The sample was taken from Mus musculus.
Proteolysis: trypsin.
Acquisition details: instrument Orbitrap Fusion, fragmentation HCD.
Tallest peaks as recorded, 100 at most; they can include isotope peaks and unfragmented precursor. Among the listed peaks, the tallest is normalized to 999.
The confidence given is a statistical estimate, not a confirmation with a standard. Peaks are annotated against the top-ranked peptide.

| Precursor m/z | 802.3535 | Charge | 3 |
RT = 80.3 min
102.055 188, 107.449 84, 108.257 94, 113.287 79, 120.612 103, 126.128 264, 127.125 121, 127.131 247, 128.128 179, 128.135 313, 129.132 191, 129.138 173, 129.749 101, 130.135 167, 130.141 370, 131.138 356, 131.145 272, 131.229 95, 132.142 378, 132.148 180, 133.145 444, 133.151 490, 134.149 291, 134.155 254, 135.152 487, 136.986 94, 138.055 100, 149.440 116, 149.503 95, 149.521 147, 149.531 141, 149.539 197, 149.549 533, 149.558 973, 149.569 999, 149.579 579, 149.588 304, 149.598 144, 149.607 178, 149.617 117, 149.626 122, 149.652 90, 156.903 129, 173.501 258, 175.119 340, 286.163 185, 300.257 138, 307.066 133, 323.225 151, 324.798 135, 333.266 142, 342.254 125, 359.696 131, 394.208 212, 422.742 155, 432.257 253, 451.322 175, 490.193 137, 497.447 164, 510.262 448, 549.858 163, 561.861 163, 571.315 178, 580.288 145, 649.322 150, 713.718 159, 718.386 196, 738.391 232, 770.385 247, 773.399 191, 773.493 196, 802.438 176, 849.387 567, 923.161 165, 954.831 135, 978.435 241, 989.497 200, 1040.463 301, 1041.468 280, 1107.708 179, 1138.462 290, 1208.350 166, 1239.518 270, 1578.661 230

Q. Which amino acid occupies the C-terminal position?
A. Arginine, symbol R.

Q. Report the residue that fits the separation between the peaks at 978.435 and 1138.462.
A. The gap comes to 160.027. The residue that fits is cysteine (C) with carbamidomethylation, residue mass 160.031.

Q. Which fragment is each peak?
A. 175.119 is y1 +R | 432.257 is y4 +AVS | 849.387 is y8 | 978.435 is y9 +E | 1138.462 is y10 +C[Carbamidomethyl] | 1239.518 is y11 +T | 571.315 is b2 +[TMTpro]-HE | 286.163 is b2++ | 718.386 is b3 +F | 359.696 is b3++ | 510.262 is b6++ +SVD | 394.208 is b4-H2O++ | 102.055 is imm E | 126.128 is reporter ion | 127.125 is reporter ion | 127.131 is reporter ion | 128.128 is reporter ion | 128.135 is reporter ion | 129.132 is reporter ion | 129.138 is reporter ion | 130.135 is reporter ion | 130.141 is reporter ion | 131.138 is reporter ion | 131.145 is reporter ion | 132.142 is reporter ion | 132.148 is reporter ion | 133.145 is reporter ion | 133.151 is reporter ion | 134.149 is reporter ion | 134.155 is reporter ion | 135.152 is reporter ion

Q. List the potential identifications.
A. [TMTpro]-HEFSVDM[Oxidation]TC[Carbamidomethyl]EGC[Carbamidomethyl]AEAVSR, 0.99

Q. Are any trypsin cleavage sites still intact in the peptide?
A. Missed sites: 0.

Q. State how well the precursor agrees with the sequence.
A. Expected m/z 802.3546; deviation -1.3 ppm.

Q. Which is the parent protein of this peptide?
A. Copper transport protein ATOX1 (Atox1, O08997), residues 4 to 21.

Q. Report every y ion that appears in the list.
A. y1, y4, y8, y9, y10 and y11.